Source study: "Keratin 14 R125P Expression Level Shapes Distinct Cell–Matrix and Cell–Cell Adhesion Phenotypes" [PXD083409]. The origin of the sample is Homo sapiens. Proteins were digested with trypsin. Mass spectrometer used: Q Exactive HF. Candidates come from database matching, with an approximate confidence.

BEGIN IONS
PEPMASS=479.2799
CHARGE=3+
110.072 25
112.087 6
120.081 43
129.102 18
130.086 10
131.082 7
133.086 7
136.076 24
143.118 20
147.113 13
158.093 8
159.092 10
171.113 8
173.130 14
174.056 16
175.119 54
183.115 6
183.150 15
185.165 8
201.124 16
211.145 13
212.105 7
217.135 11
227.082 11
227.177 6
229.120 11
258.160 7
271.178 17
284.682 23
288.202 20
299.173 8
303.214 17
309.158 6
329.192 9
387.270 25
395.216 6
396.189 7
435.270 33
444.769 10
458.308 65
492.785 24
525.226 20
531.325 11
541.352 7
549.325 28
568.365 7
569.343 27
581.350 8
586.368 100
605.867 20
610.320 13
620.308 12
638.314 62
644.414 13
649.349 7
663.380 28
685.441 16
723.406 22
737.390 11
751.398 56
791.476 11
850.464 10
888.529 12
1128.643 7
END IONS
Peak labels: 175.119 [y1], 288.202 [y2], 387.270 [y3], 458.308 [y4], 586.368 [y5], 685.441 [y6], 1128.643 [y10], 211.145 [b2], 638.314 [b6], 751.398 [b7], 850.464 [b8], 158.093 [y1-NH3], 271.178 [y2-NH3], 569.343 [y5-NH3], 620.308 [b6-H2O], 183.150 [a2], 610.320 [a6], 723.406 [a7], 143.118 [AV-CO internal], 171.113 [AV internal], 299.173 [VQA internal], 309.158 [PPN internal], 396.189 [PPNS internal], 525.226 [PPNSE internal], 112.087 [imm(R-NH3)]
Potential peptides:
  LPPNSELVQAVLR (very high, 99%)
Formula: C64H110N18O19
Calculated mass: 1434.8195 Da
Precursor error: -1.1 ppm
Explained intensity: 53%
Cleavages seen: 9 of 12